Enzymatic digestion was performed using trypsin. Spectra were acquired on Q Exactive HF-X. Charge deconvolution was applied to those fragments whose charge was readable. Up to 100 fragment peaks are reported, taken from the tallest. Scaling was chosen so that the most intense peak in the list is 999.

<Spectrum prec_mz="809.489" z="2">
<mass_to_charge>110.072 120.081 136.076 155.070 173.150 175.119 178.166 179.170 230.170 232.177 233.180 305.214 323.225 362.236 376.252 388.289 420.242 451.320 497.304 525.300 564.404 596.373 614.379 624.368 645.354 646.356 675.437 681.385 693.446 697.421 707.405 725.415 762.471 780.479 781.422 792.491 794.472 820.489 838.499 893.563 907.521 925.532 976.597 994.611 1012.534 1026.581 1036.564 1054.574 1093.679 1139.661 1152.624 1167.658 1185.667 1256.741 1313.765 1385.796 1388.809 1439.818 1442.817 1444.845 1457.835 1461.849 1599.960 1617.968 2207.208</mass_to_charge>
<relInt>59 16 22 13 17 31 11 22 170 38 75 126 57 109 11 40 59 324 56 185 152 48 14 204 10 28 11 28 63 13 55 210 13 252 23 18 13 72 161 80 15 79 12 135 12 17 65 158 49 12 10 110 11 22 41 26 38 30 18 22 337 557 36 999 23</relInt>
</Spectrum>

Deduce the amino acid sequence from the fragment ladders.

The 2+ precursor at m/z 809.489 corresponds to a neutral mass of 1616.963 Da.

Reading from the C-terminal end, the y series starts at water plus a proton (19.018):
y1 451.320: +432.302 = K(+304.21)
y2 564.404: +113.084 = L/I
y3 693.446: +129.042 = E
y4 780.479: +87.033 = S
y5 893.563: +113.084 = L/I
y6 994.611: +101.048 = T
y7 1093.679: +99.068 = V
y8 1256.741: +163.062 = Y
Mass difference, last y ion to MH+: 361.23 = G with the terminal +304.21

Start at 1.007 (a proton) and follow the b series from the N-terminus:
b1 362.236: +361.229 = G with the terminal +304.21
b2 525.300: +163.064 = Y
b3 624.368: +99.068 = V
b4 725.415: +101.047 = T
b5 838.499: +113.084 = L/I
b6 925.532: +87.033 = S
b7 1054.574: +129.042 = E
b8 1167.658: +113.084 = L/I
How far from the last b ion to MH+ minus water? 432.30 = K(+304.21)

matched_peptide = [TMTpro]-GYVTISEIK[TMTpro]; calculated_mass = 1616.963 Da. Telling L from I takes more than these masses.

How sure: 99%
Peaks accounted for:
- 451.320: y1
- 564.404: y2
- 693.446: y3
- 780.479: y4
- 893.563: y5
- 994.611: y6
- 1093.679: y7
- 1256.741: y8
- 362.236: b1
- 525.300: b2
- 624.368: b3
- 725.415: b4
- 838.499: b5
- 925.532: b6
- 1054.574: b7
- 1167.658: b8
- 675.437: y3-18
- 762.471: y4-18
- 976.597: y6-18
- 707.405: b4-18
- 820.489: b5-18
- 907.521: b6-18
- 1036.564: b7-18
- 497.304: a2
- 596.373: a3
- 697.421: a4
- 1026.581: a7
- 1139.661: a8
- 1617.968: parent
- 136.076: Imm-Y
- 305.214: cleaved tag